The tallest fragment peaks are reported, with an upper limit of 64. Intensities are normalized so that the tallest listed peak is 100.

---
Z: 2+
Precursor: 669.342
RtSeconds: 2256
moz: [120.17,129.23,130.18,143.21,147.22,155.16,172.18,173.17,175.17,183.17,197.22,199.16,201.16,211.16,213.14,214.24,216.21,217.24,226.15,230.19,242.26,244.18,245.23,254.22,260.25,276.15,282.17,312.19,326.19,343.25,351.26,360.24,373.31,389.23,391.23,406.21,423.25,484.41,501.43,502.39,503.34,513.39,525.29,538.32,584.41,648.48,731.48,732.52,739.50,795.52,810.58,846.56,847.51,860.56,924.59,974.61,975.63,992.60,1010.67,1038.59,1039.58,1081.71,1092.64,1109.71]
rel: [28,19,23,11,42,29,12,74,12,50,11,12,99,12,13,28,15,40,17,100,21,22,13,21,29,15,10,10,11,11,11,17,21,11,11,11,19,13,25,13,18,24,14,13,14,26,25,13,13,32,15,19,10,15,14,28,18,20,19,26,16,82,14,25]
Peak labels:
201.16 b2+
173.17 a2+
183.17 b2-H2O+
147.22 y1+
795.52 y6+
260.25 y2+
120.17 imm. F
1038.59 y8+
648.48 y5+
501.43 y4+
130.18 y1-NH3+
242.26 y2-H2O+
373.31 y3+
129.23 y1-H2O+
1039.58 y8+ iso1
924.59 y7+
525.29 b5-H2O+
484.41 y4-NH3+
282.17 b3-H2O+
Sequence: EAVNEFM[+15.9949]QLLK (0.99)
Modifications: oxidation on M7
Elemental formula: C59H96N14O19S
Explained intensity: 40%
Bond coverage: 9 of 10
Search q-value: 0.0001
Protein match: Hexamerin 70b (Hex70b, Q6J4Q1)
Residues: 75-85
Species: Apis mellifera

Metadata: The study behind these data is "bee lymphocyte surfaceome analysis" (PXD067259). The sample is from Apis mellifera. The sample was digested using trypsin. Spectra were acquired by HCD fragmentation; the instrument was Orbitrap Exploris 240. Low-resolution MS/MS; allow 0.5 m/z on fragment masses.